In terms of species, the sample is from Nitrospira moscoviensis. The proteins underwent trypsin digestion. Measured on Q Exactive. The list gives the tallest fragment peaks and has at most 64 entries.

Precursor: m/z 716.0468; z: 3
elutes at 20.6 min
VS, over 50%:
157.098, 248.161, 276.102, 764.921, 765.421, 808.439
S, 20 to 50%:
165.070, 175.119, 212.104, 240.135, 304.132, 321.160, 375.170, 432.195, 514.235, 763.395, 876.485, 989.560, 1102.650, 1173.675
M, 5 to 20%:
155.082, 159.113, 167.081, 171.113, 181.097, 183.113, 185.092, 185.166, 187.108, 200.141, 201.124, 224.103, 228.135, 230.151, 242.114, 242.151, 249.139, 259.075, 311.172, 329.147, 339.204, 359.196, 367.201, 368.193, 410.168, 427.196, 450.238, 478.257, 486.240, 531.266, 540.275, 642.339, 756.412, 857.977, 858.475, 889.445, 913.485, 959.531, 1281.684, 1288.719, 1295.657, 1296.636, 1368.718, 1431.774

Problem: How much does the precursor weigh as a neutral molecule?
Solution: 2145.119 Da, which is the difference m/z − 1.00728 multiplied by 3.

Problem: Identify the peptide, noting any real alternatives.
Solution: GVM[Oxidation]QVSPGSNALIIRETETK, near certain

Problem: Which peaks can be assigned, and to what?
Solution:
internal-M[Oxidation]Q 276.102
y2 248.161
y14^2+i 765.421
b2 157.098
y14^2 764.921
y15^2 808.439
b3 304.132
internal-VM[Oxidation]Q 375.170
y9 1102.650
y7 876.485
y8 989.560
b4 432.195
b3-CH4SO 240.135
y6 763.395
y10 1173.675
b5-NH3 514.235
internal-SPG 242.114
y2-H2O 230.151
internal-PGSNA 427.196
internal-QV 228.135
y7-H2O 858.475
y14-NH3^2 756.412
internal-VS-CO 159.113
internal-SP 185.092
y17-NH3^2 913.485
b5 531.266
internal-QV-CO 200.141
y4 478.257
b4-CH4SO 368.193
y13 1431.774
y3-H2O 359.196
internal-SPGS 329.147
internal-PG 155.082
y16^2 857.977
internal-SPG-H2O 224.103
internal-PGSNAL 540.275
internal-VS 187.108
internal-SP-H2O 167.081

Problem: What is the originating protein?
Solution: Putative Type IV pili biogenesis protein PilQ (NITMOv2_1246, A0A0K2G9X9), residues 358 to 377.

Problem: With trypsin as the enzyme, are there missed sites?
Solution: 1 left uncut: after R15.

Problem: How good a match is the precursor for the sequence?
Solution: A theoretical m/z of 716.0439 puts the error at +4.0 ppm.

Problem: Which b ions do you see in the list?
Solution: b2, b3, b4 and b5.